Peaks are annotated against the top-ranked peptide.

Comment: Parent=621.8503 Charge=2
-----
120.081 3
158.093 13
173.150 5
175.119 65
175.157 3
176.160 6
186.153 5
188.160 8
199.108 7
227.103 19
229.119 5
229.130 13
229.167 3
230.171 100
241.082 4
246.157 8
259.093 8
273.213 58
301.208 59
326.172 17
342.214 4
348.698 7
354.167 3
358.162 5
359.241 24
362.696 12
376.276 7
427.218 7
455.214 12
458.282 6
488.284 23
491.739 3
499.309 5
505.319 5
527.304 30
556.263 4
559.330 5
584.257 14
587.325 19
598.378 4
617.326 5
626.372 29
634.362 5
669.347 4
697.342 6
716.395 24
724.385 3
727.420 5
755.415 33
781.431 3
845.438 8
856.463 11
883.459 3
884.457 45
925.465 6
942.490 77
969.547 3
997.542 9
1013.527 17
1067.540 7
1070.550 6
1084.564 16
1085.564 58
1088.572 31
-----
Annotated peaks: 175.119 y1+ +R, 246.157 y2+ +A, 359.241 y3+ +L, 488.284 y4+ +E, 617.326 y5+ +E, 716.395 y6+ +V, 845.438 y7+ +E, 942.490 y8+ +P, 301.208 b1+ +(+229.16)-A, 527.304 b3+ +PE, 626.372 b4+ +V, 755.415 b5+ +E, 884.457 b6+ +E, 997.542 b7+ +L, 158.093 y1-NH3+, 229.130 y2-NH3+, 342.214 y3-NH3+, 925.465 y8-NH3+, 273.213 a1+, 499.309 a3+, 598.378 a4+, 727.420 a5+, 856.463 a6+, 969.547 a7+, 199.108 int PE-CO, 227.103 int PE, 229.119 int EV, 241.082 int EE-H2O, 259.093 int EE, 326.172 int PEV, 358.162 int EVE, 455.214 int PEVE, 584.257 int PEVEE, 697.342 int PEVEEL, 230.171 cleaved tag
Proposed peptide: (+229.16)-APEVEELAR - 0.99
Formula: C51[13C]4H92N13[15N]O18; Monoisotopic mass: 1241.6819 Da; Bond coverage: 8 of 8; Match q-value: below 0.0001; Source protein: Nestin (Nes, Q6P5H2); Species: Mus musculus; Precursor neutral mass: 1241.686 Da; Order not shown by the fragments: none
Probably mixed in: (+229.16)-VEEHEETFEEK(+229.16) (3+), giving 376.276 y1+, 458.282 b2+, 505.319 y2+, 587.325 b3+, 634.362 y3+, 724.385 b4+, 781.431 y4+

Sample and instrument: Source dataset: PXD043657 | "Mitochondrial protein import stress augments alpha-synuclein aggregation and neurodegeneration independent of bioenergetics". Taxonomy: Mus musculus. Triton X-100 insoluble spinal cord fraction, EasyPep trypsin/Lys-C digestion, TMT labelling, pooled, high-pH reversed-phase fractionation into 8 fractions, 135 min nanoLC gradient, Orbitrap Fusion Lumos, MS2 at 50k resolution. Experimental condition: material: spinal cord, Triton X-100 insoluble fraction; extract: 0.5% Triton X-100 insoluble fraction. The proteins underwent trypsin digestion. The mass spectrometer used for acquisition was Orbitrap Fusion Lumos.